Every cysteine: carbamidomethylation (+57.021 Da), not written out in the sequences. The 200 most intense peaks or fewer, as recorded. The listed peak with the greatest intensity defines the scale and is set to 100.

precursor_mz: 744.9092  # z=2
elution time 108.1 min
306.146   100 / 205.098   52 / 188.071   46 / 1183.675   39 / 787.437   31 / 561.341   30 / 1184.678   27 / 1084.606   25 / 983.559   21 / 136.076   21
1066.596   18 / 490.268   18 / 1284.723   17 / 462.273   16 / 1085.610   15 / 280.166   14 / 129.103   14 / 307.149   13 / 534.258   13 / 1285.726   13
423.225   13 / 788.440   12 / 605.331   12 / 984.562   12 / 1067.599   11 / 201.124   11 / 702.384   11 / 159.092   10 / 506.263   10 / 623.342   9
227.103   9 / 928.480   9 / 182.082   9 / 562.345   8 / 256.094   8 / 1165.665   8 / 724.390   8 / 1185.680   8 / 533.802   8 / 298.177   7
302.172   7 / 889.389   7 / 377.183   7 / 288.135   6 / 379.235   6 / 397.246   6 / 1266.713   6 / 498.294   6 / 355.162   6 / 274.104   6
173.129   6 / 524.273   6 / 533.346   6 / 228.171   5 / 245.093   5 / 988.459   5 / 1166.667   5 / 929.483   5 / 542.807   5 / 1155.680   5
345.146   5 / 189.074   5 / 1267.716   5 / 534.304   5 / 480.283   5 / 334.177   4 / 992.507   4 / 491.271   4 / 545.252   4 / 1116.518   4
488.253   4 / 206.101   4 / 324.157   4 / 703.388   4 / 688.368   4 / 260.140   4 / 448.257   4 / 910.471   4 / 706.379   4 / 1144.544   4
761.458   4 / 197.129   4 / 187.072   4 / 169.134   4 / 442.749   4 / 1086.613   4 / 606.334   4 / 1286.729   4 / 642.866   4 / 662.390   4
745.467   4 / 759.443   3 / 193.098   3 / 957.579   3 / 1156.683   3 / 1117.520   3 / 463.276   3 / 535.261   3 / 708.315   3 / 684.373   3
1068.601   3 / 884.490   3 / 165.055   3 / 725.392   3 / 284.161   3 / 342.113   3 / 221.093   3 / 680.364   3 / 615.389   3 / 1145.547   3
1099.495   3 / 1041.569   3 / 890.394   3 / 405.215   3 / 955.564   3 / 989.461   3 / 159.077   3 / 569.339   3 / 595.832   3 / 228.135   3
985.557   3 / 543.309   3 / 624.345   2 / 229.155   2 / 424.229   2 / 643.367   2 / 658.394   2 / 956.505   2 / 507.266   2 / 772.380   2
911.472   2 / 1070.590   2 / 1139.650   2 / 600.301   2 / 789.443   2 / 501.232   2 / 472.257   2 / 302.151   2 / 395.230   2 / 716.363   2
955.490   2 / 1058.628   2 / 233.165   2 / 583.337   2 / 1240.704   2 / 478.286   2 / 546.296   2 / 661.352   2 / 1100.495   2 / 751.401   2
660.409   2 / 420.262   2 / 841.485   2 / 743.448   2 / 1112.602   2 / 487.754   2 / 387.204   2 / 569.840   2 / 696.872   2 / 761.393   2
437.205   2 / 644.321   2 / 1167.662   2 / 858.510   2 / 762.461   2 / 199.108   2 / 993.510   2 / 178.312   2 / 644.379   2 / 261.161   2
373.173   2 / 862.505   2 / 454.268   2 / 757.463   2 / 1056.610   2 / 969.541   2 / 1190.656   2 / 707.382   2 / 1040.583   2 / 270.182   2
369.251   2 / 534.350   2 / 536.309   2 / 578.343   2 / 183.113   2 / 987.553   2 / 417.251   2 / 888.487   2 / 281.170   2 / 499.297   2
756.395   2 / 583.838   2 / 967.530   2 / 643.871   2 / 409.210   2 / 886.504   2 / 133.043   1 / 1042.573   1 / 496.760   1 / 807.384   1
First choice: VKGYLPEPVTVTW (0.99)
Modified residues: none; Intensity explained: 69%; Bond coverage: 10 of 12; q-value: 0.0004; Neutral mass: 1487.804 Da; Stretches of unproven order: V1-K2, G3-Y4
Fragment ions: [(306.146, "y_2+"), (205.098, "y_1+"), (1183.675, "b_11+"), (787.437, "b_7+"), (561.341, "b_5+"), (1184.678, "b_11+ iso1"), (1084.606, "b_10+"), (983.559, "b_9+"), (136.076, "imm Y"), (1066.596, "b_10-H2O+"), (1284.723, "b_12+"), (462.273, "internal-KGYL"), (1085.610, "b_10+ iso1"), (280.166, "internal-PVT-H2O"), (307.149, "y_2+ iso1"), (1285.726, "b_12+ iso1"), (423.225, "internal-PEPV"), (788.440, "b_7+ iso1"), (605.331, "y_5+"), (984.562, "b_9+ iso1"), (1067.599, "b_10-H2O+ iso1"), (201.124, "internal-VT"), (702.384, "y_6+"), (159.092, "imm W"), (506.263, "y_4+"), (623.342, "internal-PEPVTV"), (227.103, "internal-PE"), (928.480, "y_8+"), (562.345, "b_5+ iso1"), (1165.665, "b_11-H2O+"), (1185.680, "b_11+ iso2"), (533.802, "b_10-H2O++"), (298.177, "internal-PVT"), (302.172, "internal-TVT"), (288.135, "y_2-H2O+"), (397.246, "internal-PVTV"), (1266.713, "b_12-H2O+"), (498.294, "internal-PVTVT"), (173.129, "internal-VT-CO"), (524.273, "internal-PEPVT"), (533.346, "a_5+"), (228.171, "b_2+"), (1166.667, "b_11-H2O+ iso1"), (929.483, "y_8+ iso1"), (542.807, "b_10++"), (1155.680, "a_11+"), (1267.716, "b_12-H2O+ iso1"), (534.304, "b_10-H2O++ iso1"), (334.177, "internal-GYL"), (488.253, "y_4-H2O+"), (206.101, "y_1+ iso1"), (324.157, "internal-PEP"), (703.388, "y_6+ iso1"), (448.257, "b_4+"), (910.471, "y_8-H2O+"), (197.129, "internal-PV"), (169.134, "internal-PV-CO"), (442.749, "b_8++"), (1086.613, "b_10+ iso2"), (606.334, "y_5+ iso1"), (1286.729, "b_12+ iso2"), (642.866, "b_12++"), (759.443, "a_7+"), (193.098, "internal-GY-CO"), (1156.683, "a_11+ iso1"), (463.276, "internal-KGYL iso1"), (684.373, "y_6-H2O+"), (1068.601, "b_10-H2O+ iso2"), (884.490, "b_8+"), (284.161, "internal-TVT-H2O"), (221.093, "internal-GY"), (1041.569, "y_9+"), (405.215, "y_3+"), (955.564, "a_9+"), (985.557, "b_9+ iso2"), (543.309, "b_10++ iso1"), (624.345, "internal-PEPVTV iso1"), (424.229, "internal-PEPV iso1"), (643.367, "b_12++ iso1"), (658.394, "b_6+"), (507.266, "y_4+ iso1"), (911.472, "y_8-H2O+ iso1"), (789.443, "b_7+ iso2"), (583.337, "b_11-H2O++"), (420.262, "a_4+"), (387.204, "y_3-H2O+"), (1167.662, "b_11-H2O+ iso2"), (199.108, "internal-PE-CO"), (1056.610, "a_10+"), (183.113, "internal-VT-H2O"), (281.170, "internal-PVT-H2O iso1"), (499.297, "internal-PVTVT iso1"), (583.838, "b_11-H2O++ iso1"), (643.871, "b_12++ iso2"), (1042.573, "y_9+ iso1")]
Looks chimeric with: DASVQVKACAGGYY [z=2] - y_1+ 182.082, b_2+ 187.072, b_3+ 274.104, y_2+ 345.146, b_4+ 373.173, b_5+ 501.232, b_6+ 600.301, y_8+ 889.389, y_9+ 988.459, y_10+ 1116.518, b_12+ 1144.544

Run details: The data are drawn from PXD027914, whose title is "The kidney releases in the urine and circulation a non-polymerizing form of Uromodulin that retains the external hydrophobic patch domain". Species sampled: Homo sapiens. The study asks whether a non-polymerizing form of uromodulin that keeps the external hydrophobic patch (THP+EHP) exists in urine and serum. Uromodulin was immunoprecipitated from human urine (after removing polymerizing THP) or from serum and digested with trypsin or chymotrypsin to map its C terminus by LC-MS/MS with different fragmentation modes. Recorded for this sample: method: Orbitrap Fusion Lumos, chymotrypsin digest, EThcD. Proteolysis was carried out with chymotrypsin. Fragment ions were generated by HCD.